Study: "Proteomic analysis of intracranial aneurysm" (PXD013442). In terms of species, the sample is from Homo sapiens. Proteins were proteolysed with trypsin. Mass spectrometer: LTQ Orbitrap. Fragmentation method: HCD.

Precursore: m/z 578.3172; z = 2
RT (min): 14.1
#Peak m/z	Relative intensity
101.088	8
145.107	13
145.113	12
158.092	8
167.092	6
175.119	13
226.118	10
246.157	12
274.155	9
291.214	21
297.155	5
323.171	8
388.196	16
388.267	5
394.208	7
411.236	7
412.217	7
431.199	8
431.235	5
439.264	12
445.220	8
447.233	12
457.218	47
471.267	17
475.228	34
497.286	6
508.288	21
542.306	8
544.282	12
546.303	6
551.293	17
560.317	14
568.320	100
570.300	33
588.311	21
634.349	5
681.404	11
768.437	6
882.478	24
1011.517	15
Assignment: [+144.1021]-EGGSLPPQAR 0.99
Modified residues: an iTRAQ 4-plex tag on the N-terminus
Elemental formula: C46[13C]3H82N15[15N]O16
Calculated mass: 1154.6166 Da
Precursor mass error: +2.8 ppm
Backbone bonds with an ion: 7 of 9
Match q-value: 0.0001
Protein match: Basement membrane-specific heparan sulfate proteoglycan core protein (HSPG2, P98160)
Organism: Homo sapiens
Observed mass: 1154.620 Da
Residues whose order the peaks leave open: P7-Q8
Peak identities:
mz,ion
158.092,y_1-NH3
175.119,y_1
226.118,internal PQ
246.157,y_2
274.155,b_1
297.155,internal PQA
323.171,internal PPQ
388.196,b_3
394.208,internal PPQA
447.233,a_4
457.218,b_4-H2O
471.267,y_4
475.228,b_4
551.293,y_5-NH3
560.317,a_5
568.320,y_5
570.300,b_5-H2O
588.311,b_5
681.404,y_6
768.437,y_7
882.478,y_9